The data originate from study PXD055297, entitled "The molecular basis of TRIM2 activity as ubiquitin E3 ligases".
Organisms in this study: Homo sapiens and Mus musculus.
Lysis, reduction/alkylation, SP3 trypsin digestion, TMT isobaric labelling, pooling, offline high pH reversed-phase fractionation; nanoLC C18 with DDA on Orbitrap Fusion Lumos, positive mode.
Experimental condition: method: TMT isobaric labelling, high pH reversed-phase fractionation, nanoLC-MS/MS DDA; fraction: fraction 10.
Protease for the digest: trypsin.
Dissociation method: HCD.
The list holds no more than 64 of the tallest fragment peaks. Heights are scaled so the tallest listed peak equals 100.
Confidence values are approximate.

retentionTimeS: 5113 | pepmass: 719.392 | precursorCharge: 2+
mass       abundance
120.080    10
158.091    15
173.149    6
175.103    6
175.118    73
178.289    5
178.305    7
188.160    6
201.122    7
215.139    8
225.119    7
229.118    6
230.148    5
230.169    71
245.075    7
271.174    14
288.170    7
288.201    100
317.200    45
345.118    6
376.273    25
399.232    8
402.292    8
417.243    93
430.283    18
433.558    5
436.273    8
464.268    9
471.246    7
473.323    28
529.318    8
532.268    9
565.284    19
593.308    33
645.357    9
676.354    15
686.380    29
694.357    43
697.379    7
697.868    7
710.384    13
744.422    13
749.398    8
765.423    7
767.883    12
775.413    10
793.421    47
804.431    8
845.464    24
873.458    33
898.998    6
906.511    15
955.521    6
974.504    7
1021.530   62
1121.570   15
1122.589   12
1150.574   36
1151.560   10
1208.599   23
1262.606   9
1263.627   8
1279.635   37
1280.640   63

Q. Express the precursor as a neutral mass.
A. 1436.769 Da, where the mass equals 2 times (m/z − 1.00728).

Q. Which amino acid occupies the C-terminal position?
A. R = arginine.

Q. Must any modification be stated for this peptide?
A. Yes (a TMT 6/10/11-plex tag on the N-terminus).

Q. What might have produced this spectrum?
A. (tmt)-SFETVLDEIR
Confidence: firm

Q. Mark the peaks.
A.
m/z 120.08: immonium F
m/z 158.09: y1-17
m/z 175.12: y1
m/z 201.12: int(TV)
m/z 229.12: int(LD)
m/z 230.17: intact tag
m/z 245.08: int(DE)
m/z 271.17: y2-17
m/z 288.20: y2
m/z 317.20: b1
m/z 399.23: y3-18
m/z 417.24: y3
m/z 436.27: a2
m/z 464.27: b2
m/z 532.27: y4
m/z 593.31: b3
m/z 645.36: y5
m/z 676.35: b4-18
m/z 694.36: b4
m/z 710.38: precursor-18^2+
m/z 744.42: y6
m/z 775.41: b5-18
m/z 793.42: b5
m/z 845.46: y7
m/z 906.51: b6
m/z 974.50: y8
m/z 1021.53: b7
m/z 1121.57: y9
m/z 1150.57: b8

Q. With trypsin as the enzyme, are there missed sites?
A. Zero missed sites.

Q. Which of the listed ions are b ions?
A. b1, b2, b3, b4, b5, b6, b7 and b8.

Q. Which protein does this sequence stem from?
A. Proline and serine-rich protein 1 (Proser1, Q5PRE5, Mus musculus), residues 5 to 14.